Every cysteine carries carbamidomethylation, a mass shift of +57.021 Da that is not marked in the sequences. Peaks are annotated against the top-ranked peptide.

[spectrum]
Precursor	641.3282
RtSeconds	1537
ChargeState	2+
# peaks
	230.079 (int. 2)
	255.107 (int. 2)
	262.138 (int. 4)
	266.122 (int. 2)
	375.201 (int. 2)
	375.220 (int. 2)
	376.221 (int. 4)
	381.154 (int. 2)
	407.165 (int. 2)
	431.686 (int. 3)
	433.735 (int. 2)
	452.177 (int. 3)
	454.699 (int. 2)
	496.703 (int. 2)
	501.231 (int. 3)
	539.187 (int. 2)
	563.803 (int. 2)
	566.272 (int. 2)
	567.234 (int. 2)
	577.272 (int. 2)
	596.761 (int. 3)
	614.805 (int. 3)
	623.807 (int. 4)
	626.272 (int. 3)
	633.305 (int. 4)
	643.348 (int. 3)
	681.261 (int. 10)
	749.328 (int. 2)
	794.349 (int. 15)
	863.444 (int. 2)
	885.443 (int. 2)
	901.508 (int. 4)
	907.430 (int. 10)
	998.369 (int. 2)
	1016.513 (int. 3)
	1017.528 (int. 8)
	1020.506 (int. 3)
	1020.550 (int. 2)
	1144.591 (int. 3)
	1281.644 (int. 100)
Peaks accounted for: 262.138 y2 | 266.122 b2 | 375.220 y3 | 381.154 b3 | 681.261 b6 | 794.349 b7 | 901.508 y8 | 907.430 b8 | 1016.513 y9 | 1020.506 b9 | 1144.591 y10 | 1281.644 parent
Ranking:
* HQDANDIIIDK (0.99)
Modifications: none; Formula: C54H88N16O20; Theoretical neutral mass: 1280.6361 Da; Matched intensity: 67%; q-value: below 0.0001; Neutral mass: 1280.642 Da; Order taken from the database: A4-D6, D10-K11

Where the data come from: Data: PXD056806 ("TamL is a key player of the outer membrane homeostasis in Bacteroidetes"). Organism: Flavobacterium johnsoniae. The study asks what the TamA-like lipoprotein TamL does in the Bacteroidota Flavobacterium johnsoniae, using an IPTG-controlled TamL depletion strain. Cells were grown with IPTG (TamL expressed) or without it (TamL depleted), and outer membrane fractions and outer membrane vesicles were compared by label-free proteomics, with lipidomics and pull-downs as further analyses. Experimental condition: medium: CYE medium. Proteolytic enzyme: trypsin. MS/MS acquired on timsTOF Pro.